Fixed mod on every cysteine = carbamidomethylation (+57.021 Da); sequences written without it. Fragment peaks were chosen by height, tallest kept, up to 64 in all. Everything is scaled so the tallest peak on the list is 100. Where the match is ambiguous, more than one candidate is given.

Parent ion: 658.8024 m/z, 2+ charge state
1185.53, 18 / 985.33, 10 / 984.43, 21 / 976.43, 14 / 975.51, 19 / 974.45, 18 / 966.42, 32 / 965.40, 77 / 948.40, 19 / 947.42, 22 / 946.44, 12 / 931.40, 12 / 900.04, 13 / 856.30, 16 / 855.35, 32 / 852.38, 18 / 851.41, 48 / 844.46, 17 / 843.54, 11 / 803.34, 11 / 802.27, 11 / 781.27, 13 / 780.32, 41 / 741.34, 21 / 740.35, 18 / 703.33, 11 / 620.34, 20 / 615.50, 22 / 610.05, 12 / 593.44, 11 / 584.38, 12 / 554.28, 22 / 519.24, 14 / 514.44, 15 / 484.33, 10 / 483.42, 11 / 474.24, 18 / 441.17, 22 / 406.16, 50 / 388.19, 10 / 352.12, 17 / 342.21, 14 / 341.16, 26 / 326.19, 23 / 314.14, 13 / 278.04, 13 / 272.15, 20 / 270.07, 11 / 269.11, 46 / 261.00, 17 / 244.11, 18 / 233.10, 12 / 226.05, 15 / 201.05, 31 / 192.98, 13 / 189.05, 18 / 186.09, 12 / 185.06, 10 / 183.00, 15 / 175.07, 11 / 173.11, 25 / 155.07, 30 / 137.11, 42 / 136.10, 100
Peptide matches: {"MGYNACTLHGGK(+8.01)": 0.99}
PTMs: a heavy SILAC label on K12
Chemical formula: C48[13C]6H85N15[15N]2O17S2
Intensity explained: 44%
Backbone bonds with an ion: 10 of 11
Protein: Probable ATP-dependent RNA helicase DDX23 (DDX23, Q9BUQ8)
Location: 687-698
Observed mass: 1315.590 Da
Stretches of unproven order: none
Ions assigned: y1 = 155.07; y3 = 269.11; y4 = 406.16; y5 = 519.24; y6 = 620.34; y7 = 780.32; y8 = 851.41; y9 = 965.40; y9++ = 483.42; y11 = 1185.53; y11++ = 593.44; b2 = 189.05; b3 = 352.12; y4-H2O = 388.19; y9-H2O = 947.42; imm(Y) = 136.10; y7 13C = 781.27; y8 13C = 852.38; y9 13C = 966.42

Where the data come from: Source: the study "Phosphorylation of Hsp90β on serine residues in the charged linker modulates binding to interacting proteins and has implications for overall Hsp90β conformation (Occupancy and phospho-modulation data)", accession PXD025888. Taxon: Homo sapiens. Data were collected on Orbitrap Fusion. Fragment m/z values are accurate only to about 0.5.